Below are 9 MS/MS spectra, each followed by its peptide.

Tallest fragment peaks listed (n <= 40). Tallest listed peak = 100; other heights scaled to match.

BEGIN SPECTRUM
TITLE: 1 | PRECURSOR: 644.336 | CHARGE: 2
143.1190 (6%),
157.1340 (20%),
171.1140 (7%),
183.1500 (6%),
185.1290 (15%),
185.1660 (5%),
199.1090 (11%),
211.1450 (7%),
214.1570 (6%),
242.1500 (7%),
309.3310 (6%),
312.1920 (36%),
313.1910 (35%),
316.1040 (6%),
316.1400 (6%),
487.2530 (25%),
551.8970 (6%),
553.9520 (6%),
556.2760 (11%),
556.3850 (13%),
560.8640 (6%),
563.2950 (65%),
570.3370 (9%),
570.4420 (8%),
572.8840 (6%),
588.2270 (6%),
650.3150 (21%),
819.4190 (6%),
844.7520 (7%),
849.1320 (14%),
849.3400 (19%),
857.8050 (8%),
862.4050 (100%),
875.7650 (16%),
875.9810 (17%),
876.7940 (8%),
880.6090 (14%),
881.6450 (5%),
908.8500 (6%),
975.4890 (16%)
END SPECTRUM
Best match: ALQLPDYPDQK
How sure: 99%
Matched peaks: a(2) 157.13, b(2) 185.13, b(3) 313.19, y(4) 487.25, y(5) 650.32, y(7) 862.41, y(8) 975.49

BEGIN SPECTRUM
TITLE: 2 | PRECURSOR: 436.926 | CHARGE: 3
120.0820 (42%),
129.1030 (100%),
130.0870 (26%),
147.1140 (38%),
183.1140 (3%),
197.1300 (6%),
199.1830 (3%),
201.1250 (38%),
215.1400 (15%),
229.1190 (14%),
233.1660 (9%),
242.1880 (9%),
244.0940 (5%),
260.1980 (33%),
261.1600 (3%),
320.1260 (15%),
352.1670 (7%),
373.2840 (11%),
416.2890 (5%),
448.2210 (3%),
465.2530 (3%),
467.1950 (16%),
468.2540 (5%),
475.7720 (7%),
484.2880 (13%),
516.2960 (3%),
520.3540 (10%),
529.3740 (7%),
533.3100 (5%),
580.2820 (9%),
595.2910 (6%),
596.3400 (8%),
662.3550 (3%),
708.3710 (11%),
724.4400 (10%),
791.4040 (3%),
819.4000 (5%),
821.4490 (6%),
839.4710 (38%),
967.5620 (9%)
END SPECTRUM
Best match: VELKDGFFILK
How sure: 99%
Matched peaks: F immonium 120.08, y(1)-H2O 129.10, y(1)-NH3 130.09, y(1) 147.11, a(2) 201.13, b(2) 229.12, int. FI-CO 233.17, y(2)-H2O 242.19, y(2) 260.20, int. FI 261.16, int. DGF 320.13, int. GFF 352.17, y(3) 373.28, int. KDGF 448.22, int. GFFI 465.25, int. DGFF 467.20, y(8)-NH3 2+ 475.77, y(8) 2+ 484.29, y(4) 520.35, y(10)-H2O 2+ 596.34, y(6) 724.44, y(7)-H2O 821.45, y(7) 839.47, y(8) 967.56

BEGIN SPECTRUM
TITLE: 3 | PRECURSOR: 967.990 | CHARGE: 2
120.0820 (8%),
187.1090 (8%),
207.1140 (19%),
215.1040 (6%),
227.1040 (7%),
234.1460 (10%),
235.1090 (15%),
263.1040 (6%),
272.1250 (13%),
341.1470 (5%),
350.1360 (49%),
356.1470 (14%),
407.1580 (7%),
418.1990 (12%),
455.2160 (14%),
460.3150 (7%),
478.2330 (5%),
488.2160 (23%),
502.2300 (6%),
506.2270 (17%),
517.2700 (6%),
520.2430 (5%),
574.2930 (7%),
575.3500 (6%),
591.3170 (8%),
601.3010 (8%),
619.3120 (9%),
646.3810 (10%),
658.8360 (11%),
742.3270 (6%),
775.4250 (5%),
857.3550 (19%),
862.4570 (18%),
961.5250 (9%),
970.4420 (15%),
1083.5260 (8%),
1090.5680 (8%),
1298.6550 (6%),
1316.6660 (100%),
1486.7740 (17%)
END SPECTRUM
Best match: SFDVGLPEEVSEADLISK
How sure: 99%
Matched peaks: F immonium 120.08, int. VS 187.11, a(2) 207.11, int. DV 215.10, int. PE 227.10, y(2) 234.15, b(2) 235.11, int. FD 263.10, int. DVG 272.13, b(3) 350.14, int. PEE 356.15, int. PEEV 455.22, y(4) 460.32, a(5) 478.23, b(5)-H2O 488.22, b(5) 506.23, a(6) 591.32, b(6)-H2O 601.30, b(6) 619.31, y(6) 646.38, y(12) 2+ 658.84, y(7) 775.43, y(8) 862.46, y(9) 961.53, y(10) 1090.57, y(12)-H2O 1298.66, y(12) 1316.67, y(14) 1486.77

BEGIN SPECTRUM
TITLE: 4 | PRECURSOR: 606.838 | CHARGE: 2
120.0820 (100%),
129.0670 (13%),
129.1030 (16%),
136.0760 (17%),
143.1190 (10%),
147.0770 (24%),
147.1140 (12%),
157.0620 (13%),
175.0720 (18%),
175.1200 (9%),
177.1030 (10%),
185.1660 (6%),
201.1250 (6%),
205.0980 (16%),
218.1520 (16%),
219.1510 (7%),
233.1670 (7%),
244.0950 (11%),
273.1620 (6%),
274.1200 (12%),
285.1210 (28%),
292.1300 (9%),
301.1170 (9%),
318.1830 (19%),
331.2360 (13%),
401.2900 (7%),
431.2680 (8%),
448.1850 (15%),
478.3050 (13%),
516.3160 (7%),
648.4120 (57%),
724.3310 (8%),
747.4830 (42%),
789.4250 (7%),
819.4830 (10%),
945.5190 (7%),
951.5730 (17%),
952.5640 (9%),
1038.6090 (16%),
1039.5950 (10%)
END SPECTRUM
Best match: SSSGFVGLFLAK
How sure: 99%
Matched peaks: F immonium 120.08, y(1)-H2O 129.10, a(2) 147.08, y(1) 147.11, b(2)-H2O 157.06, b(2) 175.07, int. GF-CO 177.10, y(2)-NH3 201.13, int. GF 205.10, y(2) 218.15, b(3)-H2O 244.10, int. SGF-H2O 274.12, int. SGF 292.13, b(4)-H2O 301.12, int. GLF 318.18, y(3) 331.24, int. GLFL 431.27, b(5)-H2O 448.19, y(4) 478.31, y(6) 648.41, y(7) 747.48, y(9) 951.57, y(10) 1038.61

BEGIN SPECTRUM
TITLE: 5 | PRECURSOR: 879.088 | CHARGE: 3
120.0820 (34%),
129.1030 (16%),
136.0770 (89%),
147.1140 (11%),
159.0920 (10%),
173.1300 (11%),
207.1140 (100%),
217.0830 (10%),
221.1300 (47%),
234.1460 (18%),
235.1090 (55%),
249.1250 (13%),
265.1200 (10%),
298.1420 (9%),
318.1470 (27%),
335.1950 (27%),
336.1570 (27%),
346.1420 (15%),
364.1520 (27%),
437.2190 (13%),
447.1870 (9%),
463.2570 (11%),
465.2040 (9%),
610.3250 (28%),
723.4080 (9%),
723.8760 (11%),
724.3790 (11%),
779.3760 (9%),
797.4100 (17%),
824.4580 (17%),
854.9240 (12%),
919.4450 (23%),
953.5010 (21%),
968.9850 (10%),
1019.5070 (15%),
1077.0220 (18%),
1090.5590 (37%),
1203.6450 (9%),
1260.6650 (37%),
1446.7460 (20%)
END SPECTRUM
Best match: AYTFDTVEDFWGLHETIFQTSK
How sure: 99%
Matched peaks: F immonium 120.08, y(1)-H2O 129.10, Y immonium 136.08, y(1) 147.11, W immonium 159.09, a(2) 207.11, int. DT 217.08, int. TF-CO 221.13, y(2) 234.15, b(2) 235.11, int. TF 249.13, int. YT 265.12, b(3)-H2O 318.15, y(3) 335.20, b(3) 336.16, int. TFD-H2O 346.14, int. TFD 364.15, int. GLHE 437.22, y(4) 463.26, int. TFDT 465.20, y(5) 610.33, y(6) 723.41, y(12) 2+ 723.88, y(12) 2+ iso1 724.38, y(13) 2+ 797.41, y(7) 824.46, y(14) 2+ 854.92, y(15) 2+ 919.45, y(8) 953.50, y(16) 2+ 968.99, y(17) 2+ 1019.51, y(18) 2+ 1077.02, y(9) 1090.56, y(10) 1203.65, y(11) 1260.67, y(12) 1446.75

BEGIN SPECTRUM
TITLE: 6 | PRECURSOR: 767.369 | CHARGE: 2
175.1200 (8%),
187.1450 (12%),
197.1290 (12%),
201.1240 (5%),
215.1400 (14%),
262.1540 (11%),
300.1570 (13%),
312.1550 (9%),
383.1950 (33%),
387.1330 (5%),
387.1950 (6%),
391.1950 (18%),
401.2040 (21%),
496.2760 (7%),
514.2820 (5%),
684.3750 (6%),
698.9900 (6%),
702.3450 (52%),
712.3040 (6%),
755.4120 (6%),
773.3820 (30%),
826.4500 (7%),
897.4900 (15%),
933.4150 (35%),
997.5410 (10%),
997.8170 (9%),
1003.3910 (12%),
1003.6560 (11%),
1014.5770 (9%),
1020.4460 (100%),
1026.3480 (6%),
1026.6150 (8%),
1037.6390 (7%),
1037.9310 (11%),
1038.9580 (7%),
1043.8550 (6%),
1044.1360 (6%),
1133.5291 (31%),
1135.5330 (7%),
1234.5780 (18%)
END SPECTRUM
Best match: ADITLSC[Carbamidomethyl]APVDESR
How sure: 99%
Matched peaks: y(1) 175.12, int. IT-CO 187.15, int. PV 197.13, int. LS 201.12, int. IT 215.14, y(2) 262.15, b(3) 300.16, int. PVD 312.16, b(4)-H2O 383.20, y(7) 2+ 387.20, y(3) 391.20, b(4) 401.20, b(5)-H2O 496.28, y(6) 702.35, y(7) 773.38, y(8) 933.42, y(9) 1020.45, y(10) 1133.53, y(11) 1234.58

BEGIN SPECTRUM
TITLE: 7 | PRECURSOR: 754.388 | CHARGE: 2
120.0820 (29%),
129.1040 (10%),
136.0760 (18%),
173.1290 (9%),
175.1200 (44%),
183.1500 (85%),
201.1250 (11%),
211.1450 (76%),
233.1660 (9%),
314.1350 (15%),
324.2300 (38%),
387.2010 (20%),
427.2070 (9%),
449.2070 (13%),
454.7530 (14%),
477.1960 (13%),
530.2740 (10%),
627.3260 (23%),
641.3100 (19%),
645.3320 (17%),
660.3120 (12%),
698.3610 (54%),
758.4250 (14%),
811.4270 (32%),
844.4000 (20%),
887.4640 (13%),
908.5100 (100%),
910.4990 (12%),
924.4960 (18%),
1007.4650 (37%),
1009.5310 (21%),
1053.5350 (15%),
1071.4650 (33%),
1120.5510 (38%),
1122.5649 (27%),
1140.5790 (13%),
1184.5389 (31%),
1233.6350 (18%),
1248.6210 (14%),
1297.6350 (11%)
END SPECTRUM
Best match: LPILYTM[Oxidation]SWPDR
How sure: 99%
Matched peaks: Y immonium 136.08, y(1) 175.12, a(2) 183.15, b(2) 211.15, b(3) 324.23, y(3) 387.20, y(5) 660.31, y(7)-CH4SO 844.40, y(8)-CH4SO 1007.47, y(8) 1071.47, y(9)-CH4SO 1120.55, y(9) 1184.54, y(10)-CH4SO 1233.64, y(10) 1297.64

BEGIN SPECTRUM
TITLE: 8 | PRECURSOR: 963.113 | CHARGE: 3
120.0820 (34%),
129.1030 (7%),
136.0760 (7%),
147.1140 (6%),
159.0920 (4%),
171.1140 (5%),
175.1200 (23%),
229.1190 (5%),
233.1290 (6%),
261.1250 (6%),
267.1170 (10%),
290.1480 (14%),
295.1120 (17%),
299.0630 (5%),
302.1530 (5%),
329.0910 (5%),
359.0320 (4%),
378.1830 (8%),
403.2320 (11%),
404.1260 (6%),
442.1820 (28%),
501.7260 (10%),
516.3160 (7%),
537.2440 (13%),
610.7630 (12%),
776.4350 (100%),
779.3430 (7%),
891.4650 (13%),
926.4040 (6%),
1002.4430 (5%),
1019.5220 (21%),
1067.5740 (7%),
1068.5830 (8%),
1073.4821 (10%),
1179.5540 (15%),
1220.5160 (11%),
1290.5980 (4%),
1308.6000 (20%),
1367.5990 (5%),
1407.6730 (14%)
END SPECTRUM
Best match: M[Oxidation]FFPYTQAAM[Oxidation]FLVEC[Carbamidomethyl]GADPYLIDR
How sure: 99%
Matched peaks: F immonium 120.08, Y immonium 136.08, y(1) 175.12, int. VE 229.12, int. PY-CO 233.13, int. PY 261.13, a(2) 267.12, y(2) 290.15, b(2) 295.11, b(3)-CH4SO 378.18, y(3) 403.23, int. C[Carbamidomethyl]GAD 404.13, b(3) 442.18, y(4) 516.32, y(6) 776.44, y(7) 891.47, b(8) 1002.44, y(9) 1019.52, b(9) 1073.48, y(10) 1179.55, b(10) 1220.52, y(11)-H2O 1290.60, y(11) 1308.60, b(11) 1367.60, y(12) 1407.67

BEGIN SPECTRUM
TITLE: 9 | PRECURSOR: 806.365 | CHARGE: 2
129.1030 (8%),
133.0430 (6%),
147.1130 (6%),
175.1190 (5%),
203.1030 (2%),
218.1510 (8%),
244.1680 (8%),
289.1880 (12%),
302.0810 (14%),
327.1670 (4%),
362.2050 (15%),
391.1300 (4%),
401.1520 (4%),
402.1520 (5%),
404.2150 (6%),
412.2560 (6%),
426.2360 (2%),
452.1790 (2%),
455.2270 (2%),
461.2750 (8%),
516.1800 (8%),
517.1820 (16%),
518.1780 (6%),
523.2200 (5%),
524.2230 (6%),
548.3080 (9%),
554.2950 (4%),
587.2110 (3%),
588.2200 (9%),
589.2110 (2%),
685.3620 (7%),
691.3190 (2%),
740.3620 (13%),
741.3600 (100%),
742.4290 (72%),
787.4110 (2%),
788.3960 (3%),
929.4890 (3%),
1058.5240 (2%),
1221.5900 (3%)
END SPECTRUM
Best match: TEC[Carbamidomethyl]YEC[Carbamidomethyl]QTKPAPK
How sure: 90%
Matched peaks: y(1)-H2O 129.10, C(cam) immonium 133.04, y(1) 147.11, a(2) 203.10, y(2) 244.17, b(3) 391.13, y(4) 412.26, y(11) 2+ 691.32, y(8) 929.49, y(9) 1058.52, y(10) 1221.59

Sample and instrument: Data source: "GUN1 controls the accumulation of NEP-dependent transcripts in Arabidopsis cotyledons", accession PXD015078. The sample originates from Arabidopsis thaliana. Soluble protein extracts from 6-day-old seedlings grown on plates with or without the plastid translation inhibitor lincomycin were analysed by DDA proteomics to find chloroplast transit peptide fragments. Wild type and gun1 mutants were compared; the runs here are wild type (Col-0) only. Proteins were cut into peptides with trypsin. MS/MS acquired on Q Exactive.